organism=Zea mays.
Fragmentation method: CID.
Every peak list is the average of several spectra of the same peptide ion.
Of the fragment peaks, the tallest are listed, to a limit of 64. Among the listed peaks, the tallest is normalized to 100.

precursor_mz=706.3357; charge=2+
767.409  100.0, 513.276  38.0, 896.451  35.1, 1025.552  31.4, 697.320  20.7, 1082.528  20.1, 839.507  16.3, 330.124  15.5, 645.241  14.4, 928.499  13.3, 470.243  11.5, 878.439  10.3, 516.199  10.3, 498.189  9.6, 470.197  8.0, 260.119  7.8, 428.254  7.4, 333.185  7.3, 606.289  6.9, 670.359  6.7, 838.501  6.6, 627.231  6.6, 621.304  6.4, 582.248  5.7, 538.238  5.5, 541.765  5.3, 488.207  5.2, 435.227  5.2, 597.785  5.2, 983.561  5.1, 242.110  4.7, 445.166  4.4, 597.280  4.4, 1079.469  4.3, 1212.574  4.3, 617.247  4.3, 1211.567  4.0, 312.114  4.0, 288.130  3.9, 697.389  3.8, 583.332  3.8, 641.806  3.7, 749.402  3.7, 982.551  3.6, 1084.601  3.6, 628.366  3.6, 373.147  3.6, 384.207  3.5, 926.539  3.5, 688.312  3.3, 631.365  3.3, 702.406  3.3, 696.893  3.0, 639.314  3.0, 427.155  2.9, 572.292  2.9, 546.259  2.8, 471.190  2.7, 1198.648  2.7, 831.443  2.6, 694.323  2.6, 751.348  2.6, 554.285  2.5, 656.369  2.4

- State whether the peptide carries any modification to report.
  Nope.

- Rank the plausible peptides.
  EAEWEPSLHWK, 0.99

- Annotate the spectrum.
  * 767.41 = y6
* 896.45 = y7
* 697.32 = prec-H2O++
* 1082.53 = y8
* 330.12 = b3
* 645.24 = b5
* 470.24 = y3
* 878.44 = y7-H2O
* 516.20 = b4
* 498.19 = b4-H2O
* 333.19 = y2
* 606.29 = y9++
* 670.36 = y5
* 627.23 = b5-H2O
* 621.30 = int. PSLHW
* 541.77 = y8++
* 488.21 = a4
* 435.23 = int. PSLH
* 597.79 = y9-H2O++ isotope
* 445.17 = int. EWE
* 597.28 = y9-H2O++
* 1079.47 = b9
* 1212.57 = y9 isotope
* 617.25 = a5
* 1211.57 = y9
* 312.11 = b3-H2O
* 583.33 = y4
* 641.81 = y10++
* 749.40 = y6-H2O
* 384.21 = y6++
* 427.16 = int. EWE-H2O